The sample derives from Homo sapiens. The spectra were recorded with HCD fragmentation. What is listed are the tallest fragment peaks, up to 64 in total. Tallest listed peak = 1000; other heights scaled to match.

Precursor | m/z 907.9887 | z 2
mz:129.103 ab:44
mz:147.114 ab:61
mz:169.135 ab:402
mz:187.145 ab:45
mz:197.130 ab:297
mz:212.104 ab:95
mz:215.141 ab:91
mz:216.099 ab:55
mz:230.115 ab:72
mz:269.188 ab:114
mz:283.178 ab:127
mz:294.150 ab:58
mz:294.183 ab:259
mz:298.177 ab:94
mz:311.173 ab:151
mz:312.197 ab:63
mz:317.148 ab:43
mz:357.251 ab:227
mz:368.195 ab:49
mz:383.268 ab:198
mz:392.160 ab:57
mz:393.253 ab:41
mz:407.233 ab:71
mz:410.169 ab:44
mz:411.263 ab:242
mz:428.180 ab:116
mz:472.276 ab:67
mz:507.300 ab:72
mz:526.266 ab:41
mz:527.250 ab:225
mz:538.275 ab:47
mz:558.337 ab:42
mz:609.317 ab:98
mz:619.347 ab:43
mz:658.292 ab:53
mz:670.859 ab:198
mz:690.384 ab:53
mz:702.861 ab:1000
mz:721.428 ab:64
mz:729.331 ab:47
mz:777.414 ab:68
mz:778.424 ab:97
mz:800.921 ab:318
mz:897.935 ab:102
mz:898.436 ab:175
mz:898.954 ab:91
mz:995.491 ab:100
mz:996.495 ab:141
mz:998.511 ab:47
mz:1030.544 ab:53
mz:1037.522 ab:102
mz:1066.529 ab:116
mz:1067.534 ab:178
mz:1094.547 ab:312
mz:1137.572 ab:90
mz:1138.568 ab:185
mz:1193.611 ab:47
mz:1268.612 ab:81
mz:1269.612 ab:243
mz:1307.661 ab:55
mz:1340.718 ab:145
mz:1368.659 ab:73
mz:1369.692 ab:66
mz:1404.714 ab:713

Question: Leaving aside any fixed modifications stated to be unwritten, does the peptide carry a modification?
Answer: Yes, the peptide has oxidation on M17.

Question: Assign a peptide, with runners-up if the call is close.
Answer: ITPVPGGVGPMTVAMLM(+15.99)K (99%)

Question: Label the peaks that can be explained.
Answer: y1-H2O = 129.10, y1 = 147.11, a2 = 187.15, b2-H2O = 197.13, int(PGG) = 212.10, b2 = 215.14, y2 = 294.15, b3-H2O = 294.18, int(TPV) = 298.18, int(VPGG) = 311.17, b3 = 312.20, int(PGGVG) = 368.20, a4 = 383.27, b4-H2O = 393.25, y3 = 407.23, b4 = 411.26, y4 = 538.28, y5 = 609.32, y14-CH4SO++ = 670.86, y14++ = 702.86, b8 = 721.43, y16++ = 800.92, y10-CH4SO = 1030.54, y9 = 1037.52, y10 = 1094.55, y11 = 1193.61, y13 = 1307.66, y14-CH4SO = 1340.72, y14 = 1404.71

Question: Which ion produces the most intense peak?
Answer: m/z 702.861 is assigned as y14++, that is, the last 14 residues (PGGVGPMTVAMLMK), charge 2+.

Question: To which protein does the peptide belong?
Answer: Bifunctional methylenetetrahydrofolate dehydrogenase/cyclohydrolase, mitochondrial (MTHFD2, P13995), residues 305 to 322.